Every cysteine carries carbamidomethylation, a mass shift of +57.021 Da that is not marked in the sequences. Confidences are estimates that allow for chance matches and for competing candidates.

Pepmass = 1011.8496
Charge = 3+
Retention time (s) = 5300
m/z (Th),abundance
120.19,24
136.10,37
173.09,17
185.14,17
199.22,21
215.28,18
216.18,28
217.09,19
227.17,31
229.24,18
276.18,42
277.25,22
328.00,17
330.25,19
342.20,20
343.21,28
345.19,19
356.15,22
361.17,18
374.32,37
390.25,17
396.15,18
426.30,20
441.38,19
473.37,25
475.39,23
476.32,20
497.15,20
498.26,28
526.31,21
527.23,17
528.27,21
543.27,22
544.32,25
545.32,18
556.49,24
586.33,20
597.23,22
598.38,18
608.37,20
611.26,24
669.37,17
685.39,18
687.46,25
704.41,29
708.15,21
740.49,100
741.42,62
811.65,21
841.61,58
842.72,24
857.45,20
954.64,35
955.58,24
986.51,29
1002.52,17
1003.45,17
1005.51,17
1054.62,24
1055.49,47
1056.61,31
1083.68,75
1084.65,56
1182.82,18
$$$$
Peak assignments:
mz,ion
374.32,y4
473.37,y5
544.32,y6
740.49,y8
841.61,y9
954.64,y10
1083.68,y11
1182.82,y12
276.18,b2
390.25,b3
704.41,b6
986.51,b9-NH3
120.19,immonium F
136.10,immonium Y
741.42,y8 iso1
842.72,y9 iso1
955.58,y10 iso1
1084.65,y11 iso1
Interpretation: FQNTNVEGIYAVGDNTGAVELTPVAVAAGR [strong, 90%]
PTMs: none
Formula: C132H209N37O45
Mass error: +2.2 ppm
Matched intensity: 42%
Backbone bonds with an ion: 11 of 29
Order not shown by the fragments: F1-Q2, T4-V6, E7-A18, P23-V24, A27-R30

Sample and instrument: This one is from Salmonella phage SPN3US. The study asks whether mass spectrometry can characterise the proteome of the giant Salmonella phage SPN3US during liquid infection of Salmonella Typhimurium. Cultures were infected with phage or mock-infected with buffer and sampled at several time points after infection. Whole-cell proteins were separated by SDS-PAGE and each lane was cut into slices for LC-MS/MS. Recorded for this sample: material: cells; medium: M9CA medium with glucose. The enzyme used for digestion was trypsin. What were the spectra measured on? Orbitrap Fusion Lumos. Fragment masses are of low resolution, good to about 0.5 m/z.